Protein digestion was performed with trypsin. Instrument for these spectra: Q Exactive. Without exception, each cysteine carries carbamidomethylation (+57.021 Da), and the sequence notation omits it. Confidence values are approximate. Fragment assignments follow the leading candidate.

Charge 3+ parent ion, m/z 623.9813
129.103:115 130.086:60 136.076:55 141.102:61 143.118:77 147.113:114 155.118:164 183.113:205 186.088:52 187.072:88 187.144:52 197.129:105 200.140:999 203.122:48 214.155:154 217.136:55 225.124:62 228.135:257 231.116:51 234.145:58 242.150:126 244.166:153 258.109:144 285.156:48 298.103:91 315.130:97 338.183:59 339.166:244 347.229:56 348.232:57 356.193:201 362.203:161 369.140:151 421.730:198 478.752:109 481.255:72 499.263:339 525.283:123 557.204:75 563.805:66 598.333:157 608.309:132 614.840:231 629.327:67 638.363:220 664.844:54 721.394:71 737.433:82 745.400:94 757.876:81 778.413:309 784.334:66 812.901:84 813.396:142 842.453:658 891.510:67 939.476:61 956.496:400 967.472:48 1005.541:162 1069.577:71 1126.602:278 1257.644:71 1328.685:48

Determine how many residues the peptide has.
The peptide is 18 residues long.

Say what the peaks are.
m/z 147.113: y1+ +K
m/z 362.203: y4+ +GSA
m/z 499.263: y5+ +H
m/z 598.333: y6+ +V
m/z 745.400: y7+ +F
m/z 842.453: y8+ +P
m/z 421.730: y8++
m/z 956.496: y9+ +N
m/z 478.752: y9++
m/z 1069.577: y10+ +I
m/z 1126.602: y11+ +G
m/z 563.805: y11++
m/z 1257.644: y12+ +M
m/z 629.327: y12++
m/z 1328.685: y13+ +A
m/z 664.844: y13++
m/z 757.876: y15++ +GE
m/z 228.135: b2+ +NL
m/z 356.193: b3+ +Q
m/z 129.103: y1-H2O+
m/z 130.086: y1-NH3+
m/z 481.255: y5-H2O+
m/z 939.476: y9-NH3+
m/z 812.901: y16-H2O++
m/z 813.396: y16-NH3++
m/z 338.183: b3-H2O+
m/z 339.166: b3-NH3+
m/z 784.334: b8-NH3+
m/z 200.140: a2+
m/z 186.088: internal-QG
m/z 187.072: internal-GE
m/z 214.155: internal-LQ-CO
m/z 242.150: internal-LQ
m/z 258.109: internal-GEA
m/z 285.156: internal-GIN
m/z 315.130: internal-QGE

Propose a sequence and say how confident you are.
NLQGEAMGINPFVHGSAK, probability 0.99